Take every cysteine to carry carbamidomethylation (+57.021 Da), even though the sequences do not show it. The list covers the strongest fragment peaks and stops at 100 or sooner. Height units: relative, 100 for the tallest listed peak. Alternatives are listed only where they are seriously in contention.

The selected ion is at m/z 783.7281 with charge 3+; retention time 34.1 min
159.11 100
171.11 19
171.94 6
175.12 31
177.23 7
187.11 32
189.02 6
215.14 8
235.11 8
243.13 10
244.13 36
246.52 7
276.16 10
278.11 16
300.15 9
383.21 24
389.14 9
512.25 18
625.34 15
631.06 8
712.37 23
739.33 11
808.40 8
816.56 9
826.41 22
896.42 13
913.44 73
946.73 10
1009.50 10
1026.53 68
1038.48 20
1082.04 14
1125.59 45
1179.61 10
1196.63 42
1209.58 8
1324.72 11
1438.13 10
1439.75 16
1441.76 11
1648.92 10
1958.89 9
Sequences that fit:
* SVGLEYNFDKAVISNSLEAHR (secure, 99%)
PTMs: none
Chemical formula: C103H161N29O34
Calculated monoisotopic mass: 2348.1761 Da
Intensity explained: 81%
Order taken from the database: S1-V2, L4-F8, A19-H20
Ion assignments: 159.11 is a2, 171.11 is GL internal, 175.12 is y1, 187.11 is b2, 215.14 is LE-CO internal, 243.13 is LE internal, 244.13 is b3, 278.11 is YN internal, 300.15 is GLE internal, 383.21 is y3, 512.25 is y4, 625.34 is y5, 712.37 is y6, 808.40 is y7-H2O, 826.41 is y7, 896.42 is y8-NH3, 913.44 is y8, 1009.50 is y9-NH3, 1026.53 is y9, 1082.04 is y19++, 1125.59 is y10, 1179.61 is y11-NH3, 1196.63 is y11, 1324.72 is y12, 1439.75 is y13

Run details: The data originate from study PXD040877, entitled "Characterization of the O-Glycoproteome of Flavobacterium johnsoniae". Origin (species): Flavobacterium johnsoniae UW101. Conditions of this sample: strain: UW101; material: soluble fraction; extract: SDS-PAGE gel bands, trypsin digest. Proteins were cut into peptides with trypsin. Which instrument? Orbitrap Fusion Lumos.